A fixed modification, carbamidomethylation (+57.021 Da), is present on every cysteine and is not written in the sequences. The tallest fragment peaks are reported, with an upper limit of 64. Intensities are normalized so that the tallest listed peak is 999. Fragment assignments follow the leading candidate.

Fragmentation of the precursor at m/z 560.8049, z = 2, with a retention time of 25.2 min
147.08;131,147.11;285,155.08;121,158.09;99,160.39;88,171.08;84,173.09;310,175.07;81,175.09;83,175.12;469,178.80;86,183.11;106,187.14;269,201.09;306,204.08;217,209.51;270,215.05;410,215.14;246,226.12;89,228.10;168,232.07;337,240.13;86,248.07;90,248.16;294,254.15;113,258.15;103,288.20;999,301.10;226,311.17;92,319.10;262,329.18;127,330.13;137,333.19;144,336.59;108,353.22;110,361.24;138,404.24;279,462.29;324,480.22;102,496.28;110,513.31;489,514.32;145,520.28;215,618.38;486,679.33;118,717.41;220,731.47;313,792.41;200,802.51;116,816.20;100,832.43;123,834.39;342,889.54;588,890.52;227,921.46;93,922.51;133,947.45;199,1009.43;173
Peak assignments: 147.11 = y1 | 248.16 = y2 | 361.24 = y3 | 462.29 = y4 | 618.38 = y6 | 731.47 = y7 | 802.51 = y8 | 889.54 = y9 | 232.07 = b2 | 319.10 = b3 | 301.10 = b3-H2O | 204.08 = a2 | 258.15 = int GVT | 329.18 = int SALG
Potential peptides:
1) ACSALGVTITK (prob. 99%)
Modified residues: only the fixed ones; Formula: C47H85N13O16S; Monoisotopic mass: 1119.5958 Da; Precursor error: -0.5 ppm; Specificity: one end was not made by the enzyme

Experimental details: Sample from Homo sapiens. Protease used: trypsin. Which instrument? Q Exactive HF.